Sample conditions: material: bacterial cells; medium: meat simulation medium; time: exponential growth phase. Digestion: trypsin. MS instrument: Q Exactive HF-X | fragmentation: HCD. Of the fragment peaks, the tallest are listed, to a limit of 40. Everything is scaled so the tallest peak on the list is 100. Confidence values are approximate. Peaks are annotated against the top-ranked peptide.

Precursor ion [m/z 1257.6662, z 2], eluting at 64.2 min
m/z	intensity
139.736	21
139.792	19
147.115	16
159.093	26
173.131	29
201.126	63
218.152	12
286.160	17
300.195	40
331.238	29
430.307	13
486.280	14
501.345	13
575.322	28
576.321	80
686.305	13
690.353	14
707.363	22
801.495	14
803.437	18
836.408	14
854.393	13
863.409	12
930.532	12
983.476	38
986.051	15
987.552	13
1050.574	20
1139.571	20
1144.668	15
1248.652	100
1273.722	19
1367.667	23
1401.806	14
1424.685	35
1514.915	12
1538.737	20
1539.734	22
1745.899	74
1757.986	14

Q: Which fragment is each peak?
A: y1 +K 147.12 | y3 +AL 331.24 | y4 +V 430.31 | y5 +A 501.35 | y9 801.50 | y10 +E 930.53 | y12 +TL 1144.67 | y13 +E 1273.72 | y14 +K 1401.81 | y17 +NEL 1757.99 | y20(2+) +AAA 986.05 | y21(2+) +E 1050.57 | b7 686.31 | prec-H2O(2+) 1248.65

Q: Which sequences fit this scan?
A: EGLDEAAANELKETLEATGAAVALK, high

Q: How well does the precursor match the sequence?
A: A theoretical m/z of 1257.6503 puts the error at +12.6 ppm.

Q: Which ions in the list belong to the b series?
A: b7.

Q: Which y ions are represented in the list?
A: y1, y3, y4, y5, y9, y10, y12, y13, y14, y17, y20 and y21.

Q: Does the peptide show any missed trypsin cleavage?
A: 1: after K12.